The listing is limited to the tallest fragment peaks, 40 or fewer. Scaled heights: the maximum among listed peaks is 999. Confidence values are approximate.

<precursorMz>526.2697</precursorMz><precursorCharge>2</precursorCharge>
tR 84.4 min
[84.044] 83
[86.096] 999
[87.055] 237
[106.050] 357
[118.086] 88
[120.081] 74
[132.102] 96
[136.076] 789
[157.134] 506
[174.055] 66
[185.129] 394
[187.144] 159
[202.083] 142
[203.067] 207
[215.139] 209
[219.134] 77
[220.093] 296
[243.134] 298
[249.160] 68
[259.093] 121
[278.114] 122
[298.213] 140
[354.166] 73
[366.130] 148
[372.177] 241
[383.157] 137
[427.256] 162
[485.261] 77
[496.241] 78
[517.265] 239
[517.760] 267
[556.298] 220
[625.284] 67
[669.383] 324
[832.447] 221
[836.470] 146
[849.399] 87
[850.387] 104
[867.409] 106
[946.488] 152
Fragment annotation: 84.044 is immonium E-H2O | 86.096 is immonium L/I | 87.055 is immonium N | 106.050 is y1 | 136.076 is immonium Y | 157.134 is a2 | 185.129 is b2 | 202.083 is y2-H2O | 203.067 is y2-NH3 | 215.139 is internal LE-CO | 220.093 is y2 | 243.134 is internal LE | 259.093 is internal EE | 278.114 is internal YN | 298.213 is b3 | 354.166 is internal LEE-H2O | 366.130 is y3-NH3 | 372.177 is internal LEE | 383.157 is y3 | 427.256 is b4 | 485.261 is internal LLEE | 496.241 is y4 | 517.265 is prec-H2O(2+) | 517.760 is prec-NH3(2+) | 556.298 is b5 | 625.284 is y5 | 669.383 is b6 | 832.447 is b7 | 849.399 is y7-H2O | 850.387 is y7-NH3 | 867.409 is y7 | 946.488 is b8
ID: ALLEELYNS
P(correct): 99%
Precursor error: +1.4 ppm | Share of listed intensity explained: 91% | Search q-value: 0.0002 | Source protein: DNA replication ATP-dependent helicase/nuclease DNA2 (DNA2, P51530) | Organism: Homo sapiens | Precursor neutral mass: 1050.525 Da

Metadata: organism=Homo sapiens. Conditions of this sample: run type: fraction series; strain: SK-N-MC expressing HLA-A*02:01; material: cells; health: Ewing sarcoma; treatment: interferon gamma; dose: 100 IU/mL; time: 24 h; extract: HLA class I peptides (bb7.2 immunoprecipitation); fraction: 4. The samples were not digested with a protease. Instrument used: Orbitrap Fusion. Fragmentation used: HCD.